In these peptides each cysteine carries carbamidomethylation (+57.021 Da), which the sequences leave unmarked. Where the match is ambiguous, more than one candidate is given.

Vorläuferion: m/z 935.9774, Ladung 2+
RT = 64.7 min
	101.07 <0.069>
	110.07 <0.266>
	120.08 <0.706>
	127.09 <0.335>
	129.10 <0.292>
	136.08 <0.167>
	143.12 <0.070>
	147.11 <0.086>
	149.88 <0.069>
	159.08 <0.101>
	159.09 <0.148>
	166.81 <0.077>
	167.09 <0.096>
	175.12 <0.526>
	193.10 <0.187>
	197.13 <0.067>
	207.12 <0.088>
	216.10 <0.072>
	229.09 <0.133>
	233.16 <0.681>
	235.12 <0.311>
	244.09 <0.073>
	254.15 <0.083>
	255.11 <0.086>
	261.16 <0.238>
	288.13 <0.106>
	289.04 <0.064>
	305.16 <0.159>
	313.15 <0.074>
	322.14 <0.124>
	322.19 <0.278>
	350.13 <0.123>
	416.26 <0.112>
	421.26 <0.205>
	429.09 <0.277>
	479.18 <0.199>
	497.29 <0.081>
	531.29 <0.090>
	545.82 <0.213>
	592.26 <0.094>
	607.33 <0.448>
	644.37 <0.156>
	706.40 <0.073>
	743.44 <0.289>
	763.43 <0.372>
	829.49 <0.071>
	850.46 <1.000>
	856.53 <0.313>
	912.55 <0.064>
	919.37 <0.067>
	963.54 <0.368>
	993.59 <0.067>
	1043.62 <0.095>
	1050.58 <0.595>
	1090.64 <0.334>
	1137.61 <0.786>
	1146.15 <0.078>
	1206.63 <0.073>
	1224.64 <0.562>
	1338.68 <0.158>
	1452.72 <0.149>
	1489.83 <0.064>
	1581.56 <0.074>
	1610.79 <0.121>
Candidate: LFGTNNSSSISGVWVFR
P(correct): 99%
Other possibilities: nothing close
Molecular formula: C85H127N23O25 | Mass error: +1.5 ppm | Intensity explained: 58% | Backbone bonds with an ion: 14 of 16 | Precursor neutral mass: 1869.940 Da | Order not fixed by the main ion series: L1-F2, G3-T4
Peak assignments:
y1 +R: 175.12
y2 +F: 322.19
y3 +V: 421.26
y4 +W: 607.33
y5 +V: 706.40
y6 +G: 763.43
y7 +S: 850.46
y8 +I: 963.54
y9 +S: 1050.58
y10 +S: 1137.61
y11 +S: 1224.64
y12 +N: 1338.68
y13 +N: 1452.72
y15 +GT: 1610.79
b2 +LF: 261.16
y2-NH3: 305.16
y11-H2O: 1206.63
a2: 233.16
GT internal: 159.08
TN internal: 216.10
NN internal: 229.09
imm F: 120.08
imm W: 159.09

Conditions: Origin (species): Homo sapiens. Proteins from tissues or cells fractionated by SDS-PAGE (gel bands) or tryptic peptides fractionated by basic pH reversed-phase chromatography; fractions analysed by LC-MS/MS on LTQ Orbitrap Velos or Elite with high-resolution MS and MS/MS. Conditions of this sample: clinical group: histologically normal; time: adult; material: CD4+ T cells; extract: SDS-PAGE gel protein fractionation; method: gel fractionation, LTQ Orbitrap Velos; fraction: 04. The fragments were produced by HCD.